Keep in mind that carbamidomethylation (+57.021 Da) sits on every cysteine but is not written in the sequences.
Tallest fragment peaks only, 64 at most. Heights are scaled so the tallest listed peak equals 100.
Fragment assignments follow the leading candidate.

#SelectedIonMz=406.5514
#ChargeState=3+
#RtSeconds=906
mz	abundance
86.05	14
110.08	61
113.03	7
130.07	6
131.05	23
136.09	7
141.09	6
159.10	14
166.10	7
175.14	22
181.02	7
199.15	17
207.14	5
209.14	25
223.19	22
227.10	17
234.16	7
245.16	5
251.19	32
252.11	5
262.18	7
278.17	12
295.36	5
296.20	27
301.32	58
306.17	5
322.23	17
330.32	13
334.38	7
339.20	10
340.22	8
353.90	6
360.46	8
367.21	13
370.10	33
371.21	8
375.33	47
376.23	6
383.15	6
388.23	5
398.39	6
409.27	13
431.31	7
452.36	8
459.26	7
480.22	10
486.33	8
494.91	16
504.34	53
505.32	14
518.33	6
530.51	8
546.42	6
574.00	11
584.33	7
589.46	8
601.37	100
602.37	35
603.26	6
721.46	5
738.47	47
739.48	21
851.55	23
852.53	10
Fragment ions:
- 175.14: y1 +R
- 262.18: y2 +S
- 375.33: y3 +L
- 504.34: y4 +E
- 601.37: y5 +P
- 301.32: y5++
- 738.47: y6 +H
- 370.10: y6++
- 851.55: y7 +L
- 494.91: y8++ +H
- 330.32: y8+++
- 530.51: y9++ +A
- 574.00: y10++ +S
- 159.10: b2 +AS
- 367.21: b4 +AH
- 480.22: b5 +L
- 245.16: y2-NH3
- 584.33: y5-NH3
- 721.46: y6-NH3
- 141.09: b2-H2O
- 131.05: a2
- 339.20: a4
- 86.05: imm L/I
- 110.08: imm H
- 376.23: y3 M+1
- 505.32: y4 M+1
- 602.37: y5 M+1
- 739.48: y6 M+1
- 852.53: y7 M+1
Top candidate: ASAHLHPELSR, 0.99
Modifications: none
Molecular formula: C52H84N18O16
Theoretical neutral mass: 1216.6313 Da
Mass error: +0.9 ppm
Explained intensity: 66%
Observed mass: 1216.632 Da

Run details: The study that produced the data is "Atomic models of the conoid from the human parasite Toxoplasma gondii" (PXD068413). Sampled organism(s): Toxoplasma gondii. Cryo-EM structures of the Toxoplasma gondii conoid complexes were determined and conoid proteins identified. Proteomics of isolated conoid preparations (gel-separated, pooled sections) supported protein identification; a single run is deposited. Digestion protease: trypsin. What were the spectra measured on? Orbitrap Eclipse. MS2 resolution: low (0.5 m/z tolerance).